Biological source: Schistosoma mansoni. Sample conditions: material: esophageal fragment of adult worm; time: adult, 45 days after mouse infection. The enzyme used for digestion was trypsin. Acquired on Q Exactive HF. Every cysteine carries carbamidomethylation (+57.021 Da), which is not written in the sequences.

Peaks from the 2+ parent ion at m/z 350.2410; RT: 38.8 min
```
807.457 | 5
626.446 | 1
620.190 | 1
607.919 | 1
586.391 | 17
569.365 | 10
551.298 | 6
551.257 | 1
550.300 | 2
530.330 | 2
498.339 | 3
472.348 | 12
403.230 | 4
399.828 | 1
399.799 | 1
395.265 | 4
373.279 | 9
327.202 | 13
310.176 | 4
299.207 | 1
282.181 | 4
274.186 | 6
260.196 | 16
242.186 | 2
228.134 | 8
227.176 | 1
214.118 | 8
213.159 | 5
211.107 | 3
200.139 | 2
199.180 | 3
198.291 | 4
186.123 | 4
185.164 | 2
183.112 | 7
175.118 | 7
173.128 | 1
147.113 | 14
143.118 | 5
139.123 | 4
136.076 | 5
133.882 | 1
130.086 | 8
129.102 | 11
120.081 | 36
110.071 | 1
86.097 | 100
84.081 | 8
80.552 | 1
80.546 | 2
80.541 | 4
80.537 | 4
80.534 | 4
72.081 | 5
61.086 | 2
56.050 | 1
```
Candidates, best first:
1. GVVAILK | 60%
2. GVAVILK | 10%
3. none of these | 30%
These differ by one swap of neighbours.
Fragment assignments (top candidate):
72.081,imm(V)
84.081,imm(K-NH3)
86.097,imm(L/I)
129.102,a(2)
130.086,y(1)-NH3
147.113,y(1)
199.180,internal IL-CO
227.176,internal IL
242.186,y(2)-H2O
260.196,y(2)
299.207,a(4)
327.202,b(4)
373.279,y(3)